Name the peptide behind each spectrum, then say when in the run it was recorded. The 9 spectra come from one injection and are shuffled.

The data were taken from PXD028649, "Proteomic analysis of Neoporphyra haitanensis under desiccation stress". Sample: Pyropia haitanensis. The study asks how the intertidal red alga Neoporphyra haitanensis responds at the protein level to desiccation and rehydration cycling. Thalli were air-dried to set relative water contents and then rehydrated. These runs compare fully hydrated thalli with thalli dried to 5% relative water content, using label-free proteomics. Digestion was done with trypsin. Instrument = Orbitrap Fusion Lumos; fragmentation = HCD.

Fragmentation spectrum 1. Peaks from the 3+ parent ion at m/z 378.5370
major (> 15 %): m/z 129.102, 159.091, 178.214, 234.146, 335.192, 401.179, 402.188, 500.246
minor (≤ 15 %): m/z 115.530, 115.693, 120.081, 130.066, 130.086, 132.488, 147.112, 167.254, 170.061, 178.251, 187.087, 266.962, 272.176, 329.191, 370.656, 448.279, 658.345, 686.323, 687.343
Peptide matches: {"REDVWITSK": "99%"}
Explained peaks:
y1 +K: 147.112
y2 +S: 234.146
y3 +T: 335.192
y4 +I: 448.279
b3 +RED: 401.179
b4 +V: 500.246
b5 +W: 686.323
y1-H2O: 129.102
y1-NH3: 130.086
y3-H2O++: 159.091
RT: 18.7 min

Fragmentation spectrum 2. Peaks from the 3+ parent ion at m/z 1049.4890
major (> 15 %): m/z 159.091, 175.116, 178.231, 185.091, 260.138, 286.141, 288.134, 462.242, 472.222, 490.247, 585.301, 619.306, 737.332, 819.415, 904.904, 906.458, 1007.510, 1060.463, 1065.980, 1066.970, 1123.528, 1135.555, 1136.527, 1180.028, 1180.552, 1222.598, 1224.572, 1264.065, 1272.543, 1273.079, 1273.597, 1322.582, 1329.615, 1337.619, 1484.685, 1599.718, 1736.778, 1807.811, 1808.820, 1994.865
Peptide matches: {"TTTWIWNLHADAHDFDSQTSSLEEVSR": "99%"}
Explained peaks:
y1 +R: 175.116
y5: 619.306
y7 +SL: 819.415
y8 +S: 906.458
y9 +T: 1007.510
y10 +Q: 1135.555
y11 +S: 1222.598
y12 +D: 1337.619
y13 +F: 1484.685
y14 +D: 1599.718
y15 +H: 1736.778
y16 +A: 1807.811
y19++ +HAD: 1065.980
y22-NH3++: 1264.065
b2-H2O: 185.091
b3-H2O: 286.141
b4-H2O: 472.222
b5-H2O: 585.301
b17-NH3: 1994.865
int. TW-CO: 260.138
int. TW: 288.134
imm W: 159.091
y16 isotope: 1808.820
RT: 50.6 min

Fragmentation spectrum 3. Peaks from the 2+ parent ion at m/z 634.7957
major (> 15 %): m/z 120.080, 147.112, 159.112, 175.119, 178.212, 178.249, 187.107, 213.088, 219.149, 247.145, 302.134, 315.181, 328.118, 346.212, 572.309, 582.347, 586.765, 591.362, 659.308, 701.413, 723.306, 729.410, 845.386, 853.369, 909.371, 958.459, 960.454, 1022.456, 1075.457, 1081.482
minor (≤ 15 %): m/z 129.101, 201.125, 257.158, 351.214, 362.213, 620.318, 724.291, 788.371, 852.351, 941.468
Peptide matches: {"FVLGEGEENM[Oxidation]K": "99%"}
Explained peaks:
y1 +K: 147.112
y6: 723.306
y7 +E: 852.351
y8 +G: 909.371
y9 +L: 1022.456
b2 +FV: 247.145
y6-CH4SO: 659.308
y9-CH4SO: 958.459
a2: 219.149
imm F: 120.080
Likely co-fragmented peptide: TGRPLGFPDDGSEPEAQK (3+, m/z 634.31): b3 315.181, y3 346.212, y5 572.309, b7 729.410
RT: 21.6 min

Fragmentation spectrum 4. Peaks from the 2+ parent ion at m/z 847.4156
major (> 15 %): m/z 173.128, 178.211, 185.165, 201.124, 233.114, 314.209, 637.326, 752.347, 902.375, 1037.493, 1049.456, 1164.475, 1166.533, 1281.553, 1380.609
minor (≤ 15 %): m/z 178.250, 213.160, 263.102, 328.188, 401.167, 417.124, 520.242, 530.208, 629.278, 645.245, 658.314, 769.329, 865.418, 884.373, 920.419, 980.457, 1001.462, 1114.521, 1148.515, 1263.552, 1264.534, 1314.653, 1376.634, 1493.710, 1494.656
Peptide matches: {"TVLVDEGDLDKEFDV": "99%"}
Explained peaks:
y2 +DV: 233.114
y5 +KEF: 637.326
y6 +D: 752.347
y7 +L: 865.418
y8 +D: 980.457
y9 +G: 1037.493
y10 +E: 1166.533
y11 +D: 1281.553
y12 +V: 1380.609
y13 +L: 1493.710
b2 +TV: 201.124
b3 +L: 314.209
b12: 1314.653
y10-H2O: 1148.515
y11-H2O: 1263.552
y11-NH3: 1264.534
a2: 173.128
int. VL-CO: 185.165
int. VL: 213.160
int. FD: 263.102
int. LVD: 328.188
int. VDEG: 401.167
int. DEGD: 417.124
int. DKEF: 520.242
RT: 50.8 min

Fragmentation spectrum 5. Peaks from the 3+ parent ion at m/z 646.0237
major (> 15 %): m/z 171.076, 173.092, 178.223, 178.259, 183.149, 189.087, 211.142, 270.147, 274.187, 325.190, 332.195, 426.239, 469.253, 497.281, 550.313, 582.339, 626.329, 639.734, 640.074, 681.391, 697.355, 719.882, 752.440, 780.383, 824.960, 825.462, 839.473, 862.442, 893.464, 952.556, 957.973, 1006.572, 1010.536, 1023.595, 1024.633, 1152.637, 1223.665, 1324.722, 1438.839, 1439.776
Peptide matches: {"STVPINTAEAISAVLHGAGK": "99%"}
Explained peaks:
y4: 332.195
y5 +H: 469.253
y6 +L: 582.339
y7 +V: 681.391
y8 +A: 752.440
y9 +S: 839.473
y10 +I: 952.556
y11 +A: 1023.595
y12 +E: 1152.637
y13 +A: 1223.665
y14 +T: 1324.722
y15++ +N: 719.882
y17++ +PI: 824.960
b2 +ST: 189.087
y11-NH3: 1006.572
b2-H2O: 171.076
b3-H2O: 270.147
int. TA: 173.092
int. PI-CO: 183.149
int. PI: 211.142
int. PIN: 325.190
y17++ isotope: 825.462
RT: 54.2 min

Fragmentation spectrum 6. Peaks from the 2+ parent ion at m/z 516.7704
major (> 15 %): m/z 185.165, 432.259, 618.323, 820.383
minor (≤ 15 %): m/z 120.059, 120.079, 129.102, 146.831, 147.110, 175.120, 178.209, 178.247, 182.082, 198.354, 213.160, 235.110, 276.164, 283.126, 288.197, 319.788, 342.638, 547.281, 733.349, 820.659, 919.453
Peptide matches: {"LVSDADGSLR": "99%"}
Explained peaks:
y1 +R: 175.120
y4 +GSL: 432.259
y5 +D: 547.281
y6 +A: 618.323
y7 +D: 733.349
y8 +S: 820.383
y9 +V: 919.453
b2 +LV: 213.160
a2: 185.165
RT: 13.5 min

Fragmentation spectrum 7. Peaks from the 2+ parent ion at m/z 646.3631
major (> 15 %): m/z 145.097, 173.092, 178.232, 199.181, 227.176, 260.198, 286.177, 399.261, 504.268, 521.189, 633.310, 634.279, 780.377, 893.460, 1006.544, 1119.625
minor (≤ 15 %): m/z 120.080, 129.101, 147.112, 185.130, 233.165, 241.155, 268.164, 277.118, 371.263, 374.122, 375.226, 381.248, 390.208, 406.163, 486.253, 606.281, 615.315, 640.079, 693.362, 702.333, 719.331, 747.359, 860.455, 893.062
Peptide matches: {"TALLIFEEDIK": "99%"}
Explained peaks:
y1 +K: 147.112
y2 +I: 260.198
y3 +D: 375.226
y4 +E: 504.268
y5 +E: 633.310
y6 +F: 780.377
y7 +I: 893.460
y8 +L: 1006.544
y9 +L: 1119.625
b2 +TA: 173.092
b3 +L: 286.177
b4 +L: 399.261
y1-H2O: 129.101
y4-H2O: 486.253
b3-H2O: 268.164
b4-H2O: 381.248
a2: 145.097
a4: 371.263
int. AL: 185.130
int. LL-CO: 199.181
int. LL: 227.176
int. FE: 277.118
int. EED: 374.122
int. FEE: 406.163
int. FEED: 521.189
imm F: 120.080
RT: 53.6 min

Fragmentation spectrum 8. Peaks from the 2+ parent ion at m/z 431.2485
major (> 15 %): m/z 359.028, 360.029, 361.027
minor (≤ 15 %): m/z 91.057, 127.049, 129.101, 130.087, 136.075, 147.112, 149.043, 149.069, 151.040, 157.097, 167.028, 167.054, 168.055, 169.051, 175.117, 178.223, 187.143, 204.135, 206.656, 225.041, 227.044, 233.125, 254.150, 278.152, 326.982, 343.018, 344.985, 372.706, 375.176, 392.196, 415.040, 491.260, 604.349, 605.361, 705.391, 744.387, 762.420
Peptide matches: {"VGTLVNMK": "99%"}
Explained peaks:
y1 +K: 147.112
y2 +M: 278.152
y3 +N: 392.196
y4 +V: 491.260
y5 +L: 604.349
y6 +T: 705.391
y7 +G: 762.420
b2 +VG: 157.097
y1-NH3: 130.087
y3-NH3: 375.176
y7-H2O++: 372.706
a2: 129.101
RT: 20.0 min

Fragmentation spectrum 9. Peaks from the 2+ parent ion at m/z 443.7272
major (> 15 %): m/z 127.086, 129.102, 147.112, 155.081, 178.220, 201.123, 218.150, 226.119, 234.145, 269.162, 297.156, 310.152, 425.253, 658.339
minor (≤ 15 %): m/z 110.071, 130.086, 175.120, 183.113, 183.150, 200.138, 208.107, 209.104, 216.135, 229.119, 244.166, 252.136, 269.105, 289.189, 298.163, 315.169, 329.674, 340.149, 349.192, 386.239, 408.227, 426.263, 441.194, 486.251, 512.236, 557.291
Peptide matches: {"DLTAHMAK": "99%"}
Explained peaks:
y1 +K: 147.112
y2 +A: 218.150
y3 +M: 349.192
y4 +H: 486.251
y5 +A: 557.291
y6 +T: 658.339
y6++: 329.674
b2 +DL: 229.119
y1-H2O: 129.102
y1-NH3: 130.086
y2-H2O: 200.138
a2: 201.123
int. TAH: 310.152
int. TAHM: 441.194
imm H: 110.071
RT: 10.1 min